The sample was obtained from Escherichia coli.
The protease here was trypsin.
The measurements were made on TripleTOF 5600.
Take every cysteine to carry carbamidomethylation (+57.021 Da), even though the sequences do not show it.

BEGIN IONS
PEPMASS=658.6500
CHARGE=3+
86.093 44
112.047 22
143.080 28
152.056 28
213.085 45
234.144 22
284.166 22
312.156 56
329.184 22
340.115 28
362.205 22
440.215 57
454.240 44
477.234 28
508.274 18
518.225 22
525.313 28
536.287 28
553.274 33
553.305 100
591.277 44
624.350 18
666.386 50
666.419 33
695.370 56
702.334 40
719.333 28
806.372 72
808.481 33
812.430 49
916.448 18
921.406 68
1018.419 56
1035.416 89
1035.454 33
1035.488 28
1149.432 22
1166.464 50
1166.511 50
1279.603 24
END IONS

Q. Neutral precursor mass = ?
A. 1972.928 Da, obtained as 3 × (m/z − 1.00728).

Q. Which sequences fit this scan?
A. AAPDVQLLMNDSQNDQSK
Match probability: 0.99
Competing matches: none in contention

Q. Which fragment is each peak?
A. 143.080 b2+, 234.144 y2+, 312.156 internal PDV, 362.205 y3+, 440.215 internal PDVQ, 477.234 y4+, 518.225 y9++, 591.277 y5+, 666.386 internal PDVQLL, 695.370 b7+, 719.333 y6+, 806.372 y7+, 921.406 y8+, 1018.419 y9-NH3+, 1035.416 y9+, 1149.432 y10-NH3+, 1166.464 y10+

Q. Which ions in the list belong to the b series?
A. b2 and b7.